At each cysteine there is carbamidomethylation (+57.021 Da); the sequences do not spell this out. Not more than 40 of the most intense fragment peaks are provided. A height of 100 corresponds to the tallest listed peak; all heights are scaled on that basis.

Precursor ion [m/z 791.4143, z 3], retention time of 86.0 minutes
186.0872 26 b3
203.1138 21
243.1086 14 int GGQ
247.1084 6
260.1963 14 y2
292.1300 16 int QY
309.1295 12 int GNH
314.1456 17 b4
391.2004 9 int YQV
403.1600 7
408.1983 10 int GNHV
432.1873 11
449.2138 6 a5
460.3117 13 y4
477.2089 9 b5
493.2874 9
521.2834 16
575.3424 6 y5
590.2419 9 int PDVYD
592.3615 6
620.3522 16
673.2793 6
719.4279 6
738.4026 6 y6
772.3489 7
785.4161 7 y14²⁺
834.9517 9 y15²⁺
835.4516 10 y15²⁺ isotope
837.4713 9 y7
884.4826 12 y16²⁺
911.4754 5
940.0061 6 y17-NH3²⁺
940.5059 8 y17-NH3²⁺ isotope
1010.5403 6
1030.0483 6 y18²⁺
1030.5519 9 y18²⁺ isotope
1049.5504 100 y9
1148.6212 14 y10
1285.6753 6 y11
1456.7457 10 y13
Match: AGGQYQVVIGNHVPDVYDTVLK
Probability correct: 99%
Share of listed intensity explained: 75%
Backbone bonds with an ion: 15 of 21
From protein: PTS system sucrose-specific EIIBCA component (bglP, Q9KJ80)
Position in protein: 59-80

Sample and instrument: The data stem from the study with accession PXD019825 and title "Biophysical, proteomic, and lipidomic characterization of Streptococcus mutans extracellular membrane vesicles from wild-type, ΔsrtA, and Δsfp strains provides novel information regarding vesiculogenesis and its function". Sample source (organism): Streptococcus mutans serotype C. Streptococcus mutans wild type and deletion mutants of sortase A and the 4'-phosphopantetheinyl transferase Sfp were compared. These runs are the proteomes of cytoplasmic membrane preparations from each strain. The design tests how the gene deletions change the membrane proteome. Proteins were digested with trypsin. The data come from Q Exactive HF.